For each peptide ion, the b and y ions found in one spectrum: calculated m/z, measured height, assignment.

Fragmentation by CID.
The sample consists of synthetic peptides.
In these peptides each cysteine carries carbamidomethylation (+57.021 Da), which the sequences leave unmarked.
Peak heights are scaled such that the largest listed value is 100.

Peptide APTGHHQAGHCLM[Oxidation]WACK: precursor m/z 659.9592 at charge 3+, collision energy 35
307.1435	20	y(2)
327.1663	5	b(4)
378.1806	10	y(3)
464.2252	15	b(5)
492.7086	10	y(7)++
497.7337	30	b(10)++
561.2381	15	y(8)++
564.2599	25	y(4)
577.7491	30	b(11)++
589.7488	15	y(9)++
601.2841	15	b(6)
625.2674	35	y(10)++
634.2911	30	b(12)++
689.2967	15	y(11)++
707.8088	15	b(13)++
711.2953	20	y(5)
729.3427	10	b(7)
757.8261	85	y(12)++
800.3798	25	b(8)
800.8484	20	b(14)++
824.3793	25	y(6)
826.3556	35	y(13)++
836.3670	55	b(15)++
854.8663	70	y(14)++
857.4012	20	b(9)
905.3901	100	y(15)++
916.3823	30	b(16)++
953.9165	10	y(16)++
984.4100	40	y(7)
994.4602	15	b(10)

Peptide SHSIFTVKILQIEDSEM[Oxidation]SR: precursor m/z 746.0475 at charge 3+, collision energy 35
225.0982	9	b(2)
262.1510	1	y(2)
312.1302	5	b(3)
409.1864	2	y(3)
425.2143	3	b(4)
491.7109	2	y(8)++
507.2926	3	b(9)++
538.2290	4	y(4)
555.7402	3	y(9)++
563.8346	6	b(10)++
572.2827	6	b(5)
612.2823	1	y(10)++
625.2610	12	y(5)
627.8639	9	b(11)++
673.3304	3	b(6)
684.4059	15	b(12)++
732.8718	6	y(12)++
740.2880	11	y(6)
772.3988	7	b(7)
782.4060	3	y(13)++
806.4407	7	b(14)++
832.9298	11	y(14)++
849.9567	3	b(15)++
869.3306	20	y(7)
900.4938	2	b(8)
906.4641	33	y(15)++
914.4780	2	b(16)++
963.0060	55	y(16)++
982.4146	15	y(8)
1006.5221	100	y(17)++
1013.5778	3	b(9)
1031.5117	2	b(18)++
1110.4731	9	y(9)
1126.6619	3	b(10)
1223.5573	8	y(10)
1336.6414	3	y(11)

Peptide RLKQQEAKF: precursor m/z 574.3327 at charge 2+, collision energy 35
270.1924	2	b(2)
294.1812	5	y(2)
365.2183	6	y(3)
398.2874	4	b(3)
427.7458	6	b(7)++
491.7932	100	b(8)++
494.2609	2	y(4)
526.3460	3	b(4)
654.4045	4	b(5)
783.4471	18	b(6)
854.4843	27	b(7)